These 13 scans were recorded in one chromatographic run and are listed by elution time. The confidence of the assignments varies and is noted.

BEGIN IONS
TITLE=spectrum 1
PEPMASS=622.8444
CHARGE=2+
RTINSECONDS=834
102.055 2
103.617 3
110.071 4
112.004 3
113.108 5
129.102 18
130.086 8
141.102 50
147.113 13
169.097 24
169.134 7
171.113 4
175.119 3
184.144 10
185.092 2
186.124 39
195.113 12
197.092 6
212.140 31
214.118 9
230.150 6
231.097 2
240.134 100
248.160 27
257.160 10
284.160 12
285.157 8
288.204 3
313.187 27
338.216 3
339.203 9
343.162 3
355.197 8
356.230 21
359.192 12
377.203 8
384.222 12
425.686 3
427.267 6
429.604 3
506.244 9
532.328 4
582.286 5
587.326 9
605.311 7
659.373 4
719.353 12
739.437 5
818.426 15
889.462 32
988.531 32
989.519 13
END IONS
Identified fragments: 147.113 [y1], 248.160 [y2], 377.203 [y3], 506.244 [y4], 605.311 [y5], 719.353 [y6], 818.426 [y7], 889.462 [y8], 988.531 [y9], 587.326 [y10 2+], 257.160 [b2], 356.230 [b3], 427.267 [b4], 739.437 [b7], 129.102 [y1-H2O], 130.086 [y1-NH3], 230.150 [y2-H2O], 359.192 [y3-H2O], 240.134 [b2-NH3], 338.216 [b3-H2O], 339.203 [b3-NH3], 171.113 [internal-VA], 186.124 [internal-VN-CO], 214.118 [internal-VN], 231.097 [internal-ET], 285.157 [internal-AVN], 313.187 [internal-VNV], 343.162 [internal-NVE], 384.222 [internal-VAVN], 102.055 [immonium E]
Putative peptide: AK(cam)VAVNVEETK (prob. 70%)

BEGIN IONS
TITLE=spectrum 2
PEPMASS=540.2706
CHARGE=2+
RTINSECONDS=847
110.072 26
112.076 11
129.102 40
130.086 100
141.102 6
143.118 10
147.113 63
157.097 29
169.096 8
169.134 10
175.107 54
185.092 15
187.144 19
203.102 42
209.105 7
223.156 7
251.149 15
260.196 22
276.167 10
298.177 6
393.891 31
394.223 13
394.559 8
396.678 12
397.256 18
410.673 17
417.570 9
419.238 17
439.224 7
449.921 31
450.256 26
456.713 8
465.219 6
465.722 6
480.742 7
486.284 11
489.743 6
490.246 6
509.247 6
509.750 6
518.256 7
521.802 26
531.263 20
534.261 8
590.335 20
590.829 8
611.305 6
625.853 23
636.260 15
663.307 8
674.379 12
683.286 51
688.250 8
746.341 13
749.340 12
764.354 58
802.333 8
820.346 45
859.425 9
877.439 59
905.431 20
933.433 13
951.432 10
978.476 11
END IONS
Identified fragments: 147.113 [y1], 260.196 [y2], 397.256 [y3], 534.261 [y4], 663.307 [y5], 764.354 [y6], 877.439 [y7], 439.224 [y7 2+], 978.476 [y8], 489.743 [y8 2+], 203.102 [b2], 683.286 [b6], 820.346 [b7], 410.673 [b7 2+], 933.433 [b8], 129.102 [y1-H2O], 130.086 [y1-NH3], 746.341 [y6-H2O], 859.425 [y7-H2O], 480.742 [y8-H2O 2+], 185.092 [b2-H2O], 298.177 [b3-H2O], 802.333 [b7-H2O], 175.107 [a2], 905.431 [a8], 531.263 [prec-H2O 2+], 223.156 [internal-HL-CO], 251.149 [internal-HL], 110.072 [immonium H], 490.246 [y8 2+ 13C]
Putative peptide: TTITEDHLK, carrying a sodium ion in place of a proton (+21.982 Da) at an undetermined site (prob. 90%)

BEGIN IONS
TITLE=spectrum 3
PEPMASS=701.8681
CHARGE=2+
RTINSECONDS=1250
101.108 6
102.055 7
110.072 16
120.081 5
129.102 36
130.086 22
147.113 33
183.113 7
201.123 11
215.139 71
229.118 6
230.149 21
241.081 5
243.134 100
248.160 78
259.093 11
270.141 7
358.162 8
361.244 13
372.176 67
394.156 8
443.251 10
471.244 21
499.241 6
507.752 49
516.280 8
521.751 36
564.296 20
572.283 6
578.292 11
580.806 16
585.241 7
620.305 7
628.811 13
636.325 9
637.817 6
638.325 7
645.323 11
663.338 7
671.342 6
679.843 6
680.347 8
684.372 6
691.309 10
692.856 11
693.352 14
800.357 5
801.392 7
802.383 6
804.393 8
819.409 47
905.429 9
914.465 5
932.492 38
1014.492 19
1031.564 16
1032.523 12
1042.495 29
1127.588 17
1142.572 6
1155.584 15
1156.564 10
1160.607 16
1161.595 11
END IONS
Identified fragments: no assignments
Putative peptide: unknown

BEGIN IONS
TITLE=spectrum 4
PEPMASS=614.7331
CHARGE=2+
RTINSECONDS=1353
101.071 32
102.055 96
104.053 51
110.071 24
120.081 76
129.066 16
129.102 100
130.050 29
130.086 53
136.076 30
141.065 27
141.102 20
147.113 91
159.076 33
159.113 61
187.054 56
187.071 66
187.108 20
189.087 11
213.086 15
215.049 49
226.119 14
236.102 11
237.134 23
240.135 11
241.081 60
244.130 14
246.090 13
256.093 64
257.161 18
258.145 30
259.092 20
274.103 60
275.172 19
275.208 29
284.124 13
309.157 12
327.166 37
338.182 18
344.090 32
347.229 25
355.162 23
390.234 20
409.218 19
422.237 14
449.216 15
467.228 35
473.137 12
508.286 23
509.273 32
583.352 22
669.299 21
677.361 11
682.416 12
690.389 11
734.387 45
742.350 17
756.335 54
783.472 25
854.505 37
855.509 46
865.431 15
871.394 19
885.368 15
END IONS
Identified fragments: 147.113 [y1], 275.172 [y2], 422.237 [y3], 509.273 [y4], 669.299 [y5], 756.335 [y6], 885.368 [y7], 215.049 [b2], 344.090 [b3], 473.137 [b4], 129.102 [y1-H2O], 130.086 [y1-NH3], 257.161 [y2-H2O], 258.145 [y2-NH3], 187.054 [a2], 101.071 [immonium Q], 102.055 [immonium E], 120.081 [immonium F]
Putative peptide: C(pyrocam)AEESC(cam)SFQK (prob. 75%)

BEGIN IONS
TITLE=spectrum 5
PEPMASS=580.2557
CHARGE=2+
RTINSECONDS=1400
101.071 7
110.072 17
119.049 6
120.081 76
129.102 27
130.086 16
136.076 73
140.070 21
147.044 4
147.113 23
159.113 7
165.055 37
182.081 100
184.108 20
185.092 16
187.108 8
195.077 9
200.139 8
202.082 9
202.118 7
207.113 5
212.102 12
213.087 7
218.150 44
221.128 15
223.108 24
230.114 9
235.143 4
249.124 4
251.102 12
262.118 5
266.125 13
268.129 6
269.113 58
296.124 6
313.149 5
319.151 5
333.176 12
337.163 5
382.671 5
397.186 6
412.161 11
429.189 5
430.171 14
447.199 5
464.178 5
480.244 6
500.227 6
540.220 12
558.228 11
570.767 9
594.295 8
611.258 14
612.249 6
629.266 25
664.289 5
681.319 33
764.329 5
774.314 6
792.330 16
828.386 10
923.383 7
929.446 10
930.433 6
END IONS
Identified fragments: 182.081 [y1], 269.113 [y2], 430.171 [b3], 558.228 [b4], 629.266 [b5], 792.330 [b6], 251.102 [y2-H2O], 412.161 [b3-H2O], 540.220 [b4-H2O], 611.258 [b5-H2O], 774.314 [b6-H2O], 337.163 [internal-HQA], 429.189 [internal-YHQ], 500.227 [internal-YHQA], 101.071 [immonium Q], 110.072 [immonium H], 136.076 [immonium Y]
Putative peptide: EYHQAYVSY (prob. 99%)

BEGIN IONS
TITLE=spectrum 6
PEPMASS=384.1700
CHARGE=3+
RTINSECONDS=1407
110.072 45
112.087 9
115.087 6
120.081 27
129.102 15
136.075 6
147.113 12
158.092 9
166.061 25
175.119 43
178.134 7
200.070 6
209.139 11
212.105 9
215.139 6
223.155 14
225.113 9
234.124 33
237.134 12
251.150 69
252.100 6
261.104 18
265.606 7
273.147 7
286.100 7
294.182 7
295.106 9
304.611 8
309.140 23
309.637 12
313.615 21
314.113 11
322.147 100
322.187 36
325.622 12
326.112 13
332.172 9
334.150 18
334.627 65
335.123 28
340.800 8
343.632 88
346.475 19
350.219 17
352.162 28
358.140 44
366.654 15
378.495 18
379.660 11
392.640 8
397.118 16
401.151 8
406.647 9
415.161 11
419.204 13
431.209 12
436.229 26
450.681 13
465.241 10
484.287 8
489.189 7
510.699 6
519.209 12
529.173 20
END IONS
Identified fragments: 175.119 [y1], 322.187 [y2], 436.229 [y3], 295.106 [y4 2+], 343.632 [y5 2+], 450.681 [y7 2+], 519.209 [y8 2+], 346.475 [y8 3+], 251.150 [b2], 350.219 [b3], 465.241 [b4], 358.140 [b6 2+], 415.161 [b7 2+], 158.092 [y1-NH3], 419.204 [y3-NH3], 286.100 [y4-H2O 2+], 334.627 [y5-H2O 2+], 510.699 [y8-NH3 2+], 406.647 [b7-NH3 2+], 223.155 [a2], 378.495 [prec-NH3 3+], 209.139 [internal-HV-CO], 237.134 [internal-HV], 352.162 [internal-HVD], 110.072 [immonium H], 112.087 [immonium R-NH3], 120.081 [immonium F]
Putative peptide: LHVDPDNFR plus a calcium ion in place of two protons (+37.947 Da), site not determined (prob. 90%)

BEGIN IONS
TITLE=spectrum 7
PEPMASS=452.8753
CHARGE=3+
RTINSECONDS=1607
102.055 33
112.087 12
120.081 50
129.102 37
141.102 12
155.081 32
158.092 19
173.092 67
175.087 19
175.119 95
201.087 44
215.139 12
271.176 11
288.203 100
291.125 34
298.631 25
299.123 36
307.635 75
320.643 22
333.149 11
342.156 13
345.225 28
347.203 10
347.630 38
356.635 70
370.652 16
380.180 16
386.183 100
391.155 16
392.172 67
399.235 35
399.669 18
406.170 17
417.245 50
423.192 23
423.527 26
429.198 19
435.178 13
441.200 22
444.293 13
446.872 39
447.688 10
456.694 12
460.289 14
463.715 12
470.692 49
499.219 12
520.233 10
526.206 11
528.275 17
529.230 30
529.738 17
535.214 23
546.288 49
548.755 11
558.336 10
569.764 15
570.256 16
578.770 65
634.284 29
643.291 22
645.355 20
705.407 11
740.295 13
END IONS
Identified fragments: 175.119 [y1], 288.203 [y2], 417.245 [y3], 546.288 [y4], 645.355 [y5], 399.669 [y6 2+], 463.715 [y7 2+], 578.770 [y9 2+], 386.183 [y9 3+], 643.291 [y10 2+], 429.198 [y10 3+], 201.087 [b2], 356.635 [b6 2+], 406.170 [b7 2+], 470.692 [b8 2+], 535.214 [b9 2+], 158.092 [y1-NH3], 271.176 [y2-NH3], 399.235 [y3-H2O], 528.275 [y4-H2O], 391.155 [y6-NH3 2+], 520.233 [y8-H2O 2+], 569.764 [y9-H2O 2+], 570.256 [y9-NH3 2+], 634.284 [y10-H2O 2+], 347.630 [b6-H2O 2+], 526.206 [b9-H2O 2+], 173.092 [a2], 446.872 [prec-H2O 3+], 102.055 [immonium E], 112.087 [immonium R-NH3]
Putative peptide: AEVMKDVEELR with a calcium ion in place of two protons (+37.947 Da); the site is not settled (prob. 90%)

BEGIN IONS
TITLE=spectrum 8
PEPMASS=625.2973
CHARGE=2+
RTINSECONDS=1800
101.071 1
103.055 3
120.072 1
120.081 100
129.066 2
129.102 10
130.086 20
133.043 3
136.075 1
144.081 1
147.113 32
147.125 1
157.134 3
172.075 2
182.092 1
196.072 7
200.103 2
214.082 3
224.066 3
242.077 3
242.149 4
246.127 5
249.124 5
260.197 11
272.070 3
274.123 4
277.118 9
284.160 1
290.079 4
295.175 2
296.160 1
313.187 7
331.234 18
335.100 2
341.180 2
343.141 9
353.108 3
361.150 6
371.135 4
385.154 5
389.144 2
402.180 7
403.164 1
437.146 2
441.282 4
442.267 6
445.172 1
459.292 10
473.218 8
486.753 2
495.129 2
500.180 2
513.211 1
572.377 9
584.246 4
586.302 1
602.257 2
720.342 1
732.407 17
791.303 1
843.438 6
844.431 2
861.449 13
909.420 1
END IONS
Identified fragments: 147.113 [y1], 260.197 [y2], 331.234 [y3], 459.292 [y4], 572.377 [y5], 732.407 [y6], 861.449 [y7], 242.077 [b3], 389.144 [b4], 791.303 [b7], 129.102 [y1-H2O], 130.086 [y1-NH3], 441.282 [y4-H2O], 442.267 [y4-NH3], 843.438 [y7-H2O], 844.431 [y7-NH3], 224.066 [b3-H2O], 371.135 [b4-H2O], 500.180 [b5-H2O], 214.082 [a3], 361.150 [a4], 200.103 [internal-QA], 242.149 [internal-IQ], 246.127 [internal-C(cam)I-CO], 249.124 [internal-FE-CO], 272.070 [internal-EC(cam)-H2O], 274.123 [internal-C(cam)I], 277.118 [internal-FE], 290.079 [internal-EC(cam)], 313.187 [internal-IQA], 385.154 [internal-EC(cam)I-H2O], 402.180 [internal-C(cam)IQ], 403.164 [internal-EC(cam)I], 437.146 [internal-FEC(cam)], 473.218 [internal-C(cam)IQA], 101.071 [immonium Q], 120.081 [immonium F], 133.043 [immonium C(cam)]
Putative peptide: D(-h2o)GSFEC(cam)IQAIK (prob. 60%); alternatively DGS(-h2o)FEC(cam)IQAIK (prob. 25%)
The fragments leave the site open.

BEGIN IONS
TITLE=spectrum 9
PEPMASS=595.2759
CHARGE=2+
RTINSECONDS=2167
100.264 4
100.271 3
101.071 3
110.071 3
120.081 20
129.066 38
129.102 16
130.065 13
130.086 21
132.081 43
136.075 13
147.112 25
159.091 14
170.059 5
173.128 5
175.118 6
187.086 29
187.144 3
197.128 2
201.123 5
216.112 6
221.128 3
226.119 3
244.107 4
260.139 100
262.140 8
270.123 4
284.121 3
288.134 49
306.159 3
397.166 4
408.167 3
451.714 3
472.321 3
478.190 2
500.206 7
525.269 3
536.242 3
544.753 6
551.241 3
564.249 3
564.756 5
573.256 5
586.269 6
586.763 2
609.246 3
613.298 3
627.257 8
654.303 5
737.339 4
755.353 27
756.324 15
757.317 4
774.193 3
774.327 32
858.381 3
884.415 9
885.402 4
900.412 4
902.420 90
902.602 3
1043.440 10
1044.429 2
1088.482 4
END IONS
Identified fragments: 147.112 [y1], 284.121 [y2], 654.303 [y5], 755.353 [y6], 902.420 [y7], 451.714 [y7 2+], 544.753 [y8 2+], 288.134 [b2], 1043.440 [b8], 129.102 [y1-H2O], 130.086 [y1-NH3], 737.339 [y6-H2O], 884.415 [y7-H2O], 885.402 [y7-NH3], 270.123 [b2-H2O], 260.139 [a2], 586.269 [prec-H2O 2+], 586.763 [prec-NH3 2+], 101.071 [immonium Q], 120.081 [immonium F], 159.091 [immonium W]
Putative peptide: TWFTEQLDK with a sodium ion in place of a proton (+21.982 Da) (unlocalised) (prob. 90%)

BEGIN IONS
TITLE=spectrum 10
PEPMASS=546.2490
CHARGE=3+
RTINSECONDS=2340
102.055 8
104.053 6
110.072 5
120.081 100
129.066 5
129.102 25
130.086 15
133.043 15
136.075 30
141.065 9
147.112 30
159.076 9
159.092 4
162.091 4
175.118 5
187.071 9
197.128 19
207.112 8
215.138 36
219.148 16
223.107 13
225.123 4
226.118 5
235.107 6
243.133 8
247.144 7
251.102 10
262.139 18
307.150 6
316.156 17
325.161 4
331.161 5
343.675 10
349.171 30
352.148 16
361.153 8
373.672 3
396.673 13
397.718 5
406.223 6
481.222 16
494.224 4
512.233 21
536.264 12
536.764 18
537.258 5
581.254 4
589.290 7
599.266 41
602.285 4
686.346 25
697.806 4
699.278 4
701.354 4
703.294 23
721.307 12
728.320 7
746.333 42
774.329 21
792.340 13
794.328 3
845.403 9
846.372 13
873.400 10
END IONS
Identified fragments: 147.112 [y1], 262.139 [y2], 349.171 [y3], 512.233 [y4], 599.266 [y5], 746.333 [y6], 373.672 [y6 2+], 845.403 [y7], 697.806 [y13 2+], 243.133 [b2], 721.307 [b7], 792.340 [b8], 129.102 [y1-H2O], 130.086 [y1-NH3], 331.161 [y3-H2O], 494.224 [y4-H2O], 581.254 [y5-H2O], 728.320 [y6-H2O], 225.123 [b2-H2O], 703.294 [b7-H2O], 774.329 [b8-H2O], 873.400 [b9-H2O], 102.055 [a1], 215.138 [a2], 207.112 [internal-FS-CO], 219.148 [internal-VF-CO], 223.107 [internal-SY-CO], 235.107 [internal-FS], 247.144 [internal-VF], 251.102 [internal-SY], 120.081 [immonium F], 136.075 [immonium Y]
Putative peptide: ELANGVDAVFSYSDK and a sodium ion in place of a proton (+21.982 Da), position not fixed by the fragments (prob. 90%)

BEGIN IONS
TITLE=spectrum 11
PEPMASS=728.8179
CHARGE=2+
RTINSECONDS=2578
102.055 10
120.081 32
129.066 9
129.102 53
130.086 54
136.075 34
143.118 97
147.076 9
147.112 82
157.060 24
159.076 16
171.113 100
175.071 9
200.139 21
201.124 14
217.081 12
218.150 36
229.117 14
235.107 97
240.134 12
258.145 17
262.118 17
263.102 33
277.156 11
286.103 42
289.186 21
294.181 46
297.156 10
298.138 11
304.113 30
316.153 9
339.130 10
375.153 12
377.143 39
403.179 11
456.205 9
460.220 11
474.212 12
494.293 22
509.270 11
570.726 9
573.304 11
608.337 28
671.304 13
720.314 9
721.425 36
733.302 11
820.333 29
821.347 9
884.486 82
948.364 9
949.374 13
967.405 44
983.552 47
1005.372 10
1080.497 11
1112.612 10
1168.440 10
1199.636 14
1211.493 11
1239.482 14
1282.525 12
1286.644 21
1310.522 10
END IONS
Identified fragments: 147.112 [y1], 218.150 [y2], 289.186 [y3], 509.270 [y5], 733.302 [y7], 820.333 [y8], 967.405 [y9], 1080.497 [y10], 671.304 [y12 2+], 263.102 [b2], 377.143 [b3], 948.364 [b8], 1005.372 [b9], 1168.440 [b10], 1239.482 [b11], 1310.522 [b12], 129.102 [y1-H2O], 130.086 [y1-NH3], 200.139 [y2-H2O], 201.124 [y2-NH3], 235.107 [a2], 1211.493 [a11], 1282.525 [a12], 720.314 [prec-NH3 2+], 120.081 [immonium F], 136.075 [immonium Y]
Putative peptide: DFNLFSSDGYAAK, carrying a sodium ion in place of a proton (+21.982 Da) at an undetermined site (prob. 90%)

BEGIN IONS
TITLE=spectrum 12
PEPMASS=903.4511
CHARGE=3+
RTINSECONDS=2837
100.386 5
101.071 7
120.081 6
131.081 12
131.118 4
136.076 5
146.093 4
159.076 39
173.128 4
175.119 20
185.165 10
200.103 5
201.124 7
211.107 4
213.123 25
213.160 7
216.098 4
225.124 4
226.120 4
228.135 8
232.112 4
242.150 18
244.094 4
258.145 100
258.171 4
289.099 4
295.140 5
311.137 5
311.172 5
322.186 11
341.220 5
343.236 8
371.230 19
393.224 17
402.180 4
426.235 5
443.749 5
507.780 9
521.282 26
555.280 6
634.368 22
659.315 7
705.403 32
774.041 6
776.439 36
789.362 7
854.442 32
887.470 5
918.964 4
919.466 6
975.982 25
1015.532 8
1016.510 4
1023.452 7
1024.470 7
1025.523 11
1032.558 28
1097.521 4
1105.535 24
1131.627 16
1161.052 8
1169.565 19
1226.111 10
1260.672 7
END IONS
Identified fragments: 175.119 [y1], 322.186 [y2], 393.224 [y3], 521.282 [y4], 634.368 [y5], 705.403 [y6], 776.439 [y7], 1032.558 [y9], 1131.627 [y10], 1260.672 [y11], 918.964 [y17 2+], 975.982 [y18 2+], 1025.523 [y19 2+], 1105.535 [y20 2+], 1169.565 [y21 2+], 1226.111 [y22 2+], 159.076 [b2], 258.145 [b3], 371.230 [b4], 659.315 [b6], 1023.452 [b9], 887.470 [y8-NH3], 1015.532 [y9-NH3], 1016.510 [y19-H2O 2+], 1161.052 [y21-NH3 2+], 131.081 [a2], 343.236 [a4], 173.128 [internal-SL-CO], 185.165 [internal-VI-CO], 200.103 [internal-QA], 201.124 [internal-SL], 213.160 [internal-VI], 216.098 [internal-GAS], 226.120 [internal-PGA], 228.135 [internal-VQ], 242.150 [internal-IQ], 289.099 [internal-QC(cam)], 341.220 [internal-VIQ], 402.180 [internal-IQC(cam)], 426.235 [internal-PGASL], 555.280 [internal-PGASLE], 101.071 [immonium Q], 120.081 [immonium F], 919.466 [y17 2+ 13C]
Putative peptide: SAVIQC(cam)VNEPGASLEVQQAAIQAFR plus a sodium ion in place of a proton (+21.982 Da), site not determined (prob. 90%)

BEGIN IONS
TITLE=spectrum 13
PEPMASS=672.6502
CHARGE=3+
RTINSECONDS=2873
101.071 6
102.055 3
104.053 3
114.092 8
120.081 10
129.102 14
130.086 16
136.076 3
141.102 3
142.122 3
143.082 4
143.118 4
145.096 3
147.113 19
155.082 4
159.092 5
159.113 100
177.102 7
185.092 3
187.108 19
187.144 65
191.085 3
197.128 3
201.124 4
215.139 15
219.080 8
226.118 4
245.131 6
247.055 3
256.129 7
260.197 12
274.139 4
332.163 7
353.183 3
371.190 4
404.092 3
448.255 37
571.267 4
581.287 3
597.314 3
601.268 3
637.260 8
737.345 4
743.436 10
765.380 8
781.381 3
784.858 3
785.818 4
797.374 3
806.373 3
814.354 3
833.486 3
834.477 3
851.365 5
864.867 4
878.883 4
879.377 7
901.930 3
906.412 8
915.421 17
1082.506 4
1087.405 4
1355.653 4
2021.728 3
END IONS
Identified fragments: 147.113 [y1], 260.197 [y2], 743.436 [y7], 915.421 [y17 2+], 187.108 [b2], 274.139 [b3], 129.102 [y1-H2O], 130.086 [y1-NH3], 797.374 [y15-H2O 2+], 906.412 [y17-H2O 2+], 256.129 [b3-H2O], 159.113 [a2], 191.085 [internal-SM-CO], 201.124 [internal-TV], 219.080 [internal-SM], 245.131 [internal-MI], 332.163 [internal-SMI], 102.055 [immonium E], 104.053 [immonium M]
Putative peptide: SVSMIMLVSDGDPTVGEIK, carrying a calcium ion in place of two protons (+37.947 Da) at an undetermined site (prob. 40%)

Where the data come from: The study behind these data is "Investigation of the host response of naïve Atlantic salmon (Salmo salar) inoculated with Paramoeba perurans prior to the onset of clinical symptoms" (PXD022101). The sample comes from Salmo salar. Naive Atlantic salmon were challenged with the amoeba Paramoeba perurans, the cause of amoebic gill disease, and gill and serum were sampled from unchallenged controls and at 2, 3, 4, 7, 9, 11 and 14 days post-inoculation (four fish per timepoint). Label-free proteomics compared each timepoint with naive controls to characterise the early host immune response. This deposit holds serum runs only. Conditions of this sample: material: blood serum. Digest: trypsin. MS/MS on Q Exactive, fragmentation by HCD.